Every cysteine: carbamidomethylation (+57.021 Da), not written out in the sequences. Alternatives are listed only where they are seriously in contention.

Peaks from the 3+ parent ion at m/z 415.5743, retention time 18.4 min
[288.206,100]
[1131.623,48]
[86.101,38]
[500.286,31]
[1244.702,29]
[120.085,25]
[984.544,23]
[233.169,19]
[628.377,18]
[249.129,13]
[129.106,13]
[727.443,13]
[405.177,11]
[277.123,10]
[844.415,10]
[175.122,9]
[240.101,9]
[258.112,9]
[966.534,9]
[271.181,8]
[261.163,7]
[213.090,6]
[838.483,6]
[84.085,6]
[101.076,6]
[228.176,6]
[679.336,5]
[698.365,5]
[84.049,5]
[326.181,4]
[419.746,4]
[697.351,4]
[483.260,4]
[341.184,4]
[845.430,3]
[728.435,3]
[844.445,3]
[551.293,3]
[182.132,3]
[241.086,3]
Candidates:
1. IFEQVKPDLR (confidence 99%)
PTMs: none; Elemental formula: C57H93N15O16; Calculated mass: 1243.6925 Da; Precursor error: +6.9 ppm
Annotated peaks: 288.21 y2, 1131.62 y9, 500.29 y4, 1244.70 precursor, 984.54 y8, 233.17 a2, 628.38 y5, 727.44 y6, 405.18 int(FEQ), 175.12 y1, 240.10 int(EQ-H2O), 258.11 int(EQ), 966.53 y8-H2O, 271.18 y2-NH3, 261.16 b2, 213.09 int(PD), 838.48 y7-NH3, 419.75 y7-NH3^2, 483.26 y4-NH3, 341.18 int(KPD)

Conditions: The sample was obtained from Schistosoma haematobium. Sample details: run type: fraction series; strain: Egyptian strain; extract: OFFGEL fraction, trypsin digest; fraction: 11. Proteolysis was carried out with trypsin. MS instrument: TripleTOF 5600.